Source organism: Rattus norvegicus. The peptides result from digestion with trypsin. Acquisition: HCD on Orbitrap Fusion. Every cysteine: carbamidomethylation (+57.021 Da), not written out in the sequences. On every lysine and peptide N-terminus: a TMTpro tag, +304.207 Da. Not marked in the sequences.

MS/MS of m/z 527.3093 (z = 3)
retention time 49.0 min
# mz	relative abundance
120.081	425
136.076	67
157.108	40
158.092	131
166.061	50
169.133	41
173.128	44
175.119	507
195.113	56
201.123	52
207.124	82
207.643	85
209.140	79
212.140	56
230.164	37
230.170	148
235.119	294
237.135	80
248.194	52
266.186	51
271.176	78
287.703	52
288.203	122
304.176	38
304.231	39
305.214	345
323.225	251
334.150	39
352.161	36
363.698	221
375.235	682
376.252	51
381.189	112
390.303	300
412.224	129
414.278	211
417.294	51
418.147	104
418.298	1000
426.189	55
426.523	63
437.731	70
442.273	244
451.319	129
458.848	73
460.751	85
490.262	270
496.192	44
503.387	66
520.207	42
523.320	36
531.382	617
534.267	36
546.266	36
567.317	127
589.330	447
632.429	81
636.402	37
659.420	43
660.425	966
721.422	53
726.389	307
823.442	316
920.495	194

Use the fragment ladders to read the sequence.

The precursor at m/z 527.3093 with charge 3+ has a neutral mass of 1578.906 Da.

Start at 19.018 (water plus a proton) and follow the y series from the C-terminus:
y1 175.119: +156.101 = R
y2 288.203: +113.084 = L/I
y3 375.235: +87.032 = S
y4 490.262: +115.027 = D
y5 589.330: +99.068 = V
y6 726.389: +137.059 = H
y7 823.442: +97.053 = P
y8 920.495: +97.053 = P
How far from the last y ion to MH+? 659.42 = unidentified residues

b ions, from the N-terminus, starting at a proton (1.007):
b1 418.298: +417.291 = L/I with the terminal +304.21
b2 531.382: +113.084 = L/I
b3 660.425: +129.043 = E

Spectrum assigned to LIEPPHVDSLR (calc. 1578.905 Da). The steps do not tell L from I, so the letters chosen there are not shown by the ladders.

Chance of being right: 0.99
Peaks accounted for: y1-H2O at 157.108, y1-NH3 at 158.092, internal-SL-CO at 173.128, y1 at 175.119, internal-PP at 195.113, internal-SL at 201.123, internal-PH-CO at 207.124, internal-HV-CO at 209.140, internal-PH at 235.119, internal-HV at 237.135, y2-NH3 at 271.176, y2 at 288.203, cleaved tag at 305.214, internal-HVD at 352.161, y6++ at 363.698, y3 at 375.235, a1 at 390.303, y7++ at 412.224, b1 at 418.298, y8++ at 460.751, y4 at 490.262, a2 at 503.387, b2 at 531.382, internal-PPHVD at 546.266, y5 at 589.330, a3 at 632.429, b3 at 660.425, y6 at 726.389, y7 at 823.442, y8 at 920.495